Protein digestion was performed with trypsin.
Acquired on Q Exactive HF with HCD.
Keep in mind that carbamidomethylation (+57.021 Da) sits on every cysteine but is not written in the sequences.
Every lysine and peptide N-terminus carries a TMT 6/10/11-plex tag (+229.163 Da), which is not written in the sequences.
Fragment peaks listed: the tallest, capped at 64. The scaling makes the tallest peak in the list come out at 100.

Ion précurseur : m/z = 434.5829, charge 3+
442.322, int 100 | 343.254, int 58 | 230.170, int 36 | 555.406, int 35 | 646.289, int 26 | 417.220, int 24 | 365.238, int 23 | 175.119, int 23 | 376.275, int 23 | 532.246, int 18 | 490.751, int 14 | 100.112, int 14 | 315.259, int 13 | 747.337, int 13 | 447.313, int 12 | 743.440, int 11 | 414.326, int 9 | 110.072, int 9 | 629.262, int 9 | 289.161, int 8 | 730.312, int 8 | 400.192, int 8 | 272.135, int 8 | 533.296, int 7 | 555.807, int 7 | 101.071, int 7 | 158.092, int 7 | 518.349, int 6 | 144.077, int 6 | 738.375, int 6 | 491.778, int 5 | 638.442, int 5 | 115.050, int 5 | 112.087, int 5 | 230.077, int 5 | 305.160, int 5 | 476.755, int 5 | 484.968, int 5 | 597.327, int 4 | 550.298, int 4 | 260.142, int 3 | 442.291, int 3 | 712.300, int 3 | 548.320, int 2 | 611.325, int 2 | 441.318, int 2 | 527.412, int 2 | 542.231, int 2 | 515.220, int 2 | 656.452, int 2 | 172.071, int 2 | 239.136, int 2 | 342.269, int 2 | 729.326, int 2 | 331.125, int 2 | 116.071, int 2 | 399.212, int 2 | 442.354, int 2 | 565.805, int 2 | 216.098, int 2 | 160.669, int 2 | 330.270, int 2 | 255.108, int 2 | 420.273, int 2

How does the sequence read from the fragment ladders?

The precursor sits at m/z 434.5829 with charge 3+, so the neutral mass is 1300.727 Da.

y ladder as read from the C-terminus, with water plus a proton (19.018) as the base:
y1 175.119: +156.101 = R
y2 289.161: +114.042 = N
y3 417.220: +128.059 = Q
y4 532.246: +115.026 = D
y5 646.289: +114.043 = N
y6 747.337: +101.048 = T
Remainder from the last y ion to MH+: 554.40 = a gap (residues unknown)

With a proton (1.007) as the starting point, the b ladder from the N-terminus reads:
b1 343.254: +342.247 = L/I with the terminal +229.16
b2 442.322: +99.068 = V
b3 555.406: +113.084 = L/I
b4 656.452: +101.046 = T

matched_peptide = IVITNDQNR; calculated_mass = 1300.730 Da. The masses do not tell L from I, so that choice is not read from the ladders.

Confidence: secure, 99%
Fragment matches: 101.071 (immonium Q); 112.087 (immonium R-NH3); 158.092 (y1-NH3); 175.119 (y1); 216.098 (int. TN); 230.077 (int. ND); 230.170 (tag ion); 272.135 (y2-NH3); 289.161 (y2); 315.259 (a1); 331.125 (int. TND); 343.254 (b1); 399.212 (y3-H2O); 400.192 (y3-NH3); 414.326 (a2); 417.220 (y3); 442.322 (b2); 515.220 (y4-NH3); 527.412 (a3); 532.246 (y4); 555.406 (b3); 629.262 (y5-NH3); 638.442 (b4-H2O); 646.289 (y5); 656.452 (b4); 729.326 (y6-H2O); 730.312 (y6-NH3); 747.337 (y6)